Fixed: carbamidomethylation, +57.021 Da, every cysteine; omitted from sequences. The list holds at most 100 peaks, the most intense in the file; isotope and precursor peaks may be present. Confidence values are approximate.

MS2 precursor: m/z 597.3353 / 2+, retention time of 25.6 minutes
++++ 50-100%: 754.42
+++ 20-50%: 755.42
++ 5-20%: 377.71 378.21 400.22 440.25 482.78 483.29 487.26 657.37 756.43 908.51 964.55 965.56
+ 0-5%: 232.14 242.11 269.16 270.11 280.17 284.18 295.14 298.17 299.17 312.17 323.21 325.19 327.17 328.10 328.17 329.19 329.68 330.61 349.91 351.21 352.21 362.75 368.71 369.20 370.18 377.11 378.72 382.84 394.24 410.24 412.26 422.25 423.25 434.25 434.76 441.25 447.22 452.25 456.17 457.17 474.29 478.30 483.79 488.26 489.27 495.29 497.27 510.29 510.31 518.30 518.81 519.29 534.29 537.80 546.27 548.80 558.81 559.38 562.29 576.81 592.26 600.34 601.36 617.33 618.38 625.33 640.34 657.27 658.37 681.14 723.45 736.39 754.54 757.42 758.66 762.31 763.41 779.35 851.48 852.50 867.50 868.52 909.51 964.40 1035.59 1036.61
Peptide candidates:
1. ASAPLPGLSAPGR, probability 0.99
Molecular formula: C52H88N16O16
Calculated monoisotopic mass: 1192.6564 Da
Mass error: -0.3 ppm
Intensity explained: 71%
Backbone bonds with an ion: 10 of 12
Observed mass: 1192.656 Da
Stretches of unproven order: A1-S2, G12-R13
Fragment matches: [(754.42, "y8+"), (755.42, "y8+ isotope"), (377.71, "y8++"), (378.21, "y8++ isotope"), (487.26, "y5+"), (657.37, "y7+"), (482.78, "y10++"), (964.55, "y10+"), (756.43, "y8+ 2nd isotope"), (440.25, "b5+"), (965.56, "y10+ isotope"), (400.22, "y4+"), (483.29, "y10++ isotope"), (378.72, "y8++ 2nd isotope"), (867.50, "y9+"), (327.17, "b4+"), (329.19, "y3+"), (368.71, "y8-H2O++"), (600.34, "y6+"), (658.37, "y7+ isotope"), (478.30, "int(PLPGL)"), (736.39, "y8-H2O+"), (483.79, "y10++ 2nd isotope"), (312.17, "y3-NH3+"), (519.29, "b6-H2O+"), (369.20, "y8-NH3++"), (1035.59, "y11+"), (299.17, "a4+"), (422.25, "b5-H2O+"), (232.14, "y2+"), (441.25, "b5+ isotope"), (518.30, "y11++"), (434.25, "y9++"), (640.34, "y7-NH3+"), (488.26, "y5+ isotope")]

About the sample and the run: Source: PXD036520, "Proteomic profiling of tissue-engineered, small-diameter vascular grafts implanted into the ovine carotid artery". The specimen is from Ovis aries. enzyme=trypsin. Acquired on timsTOF Pro.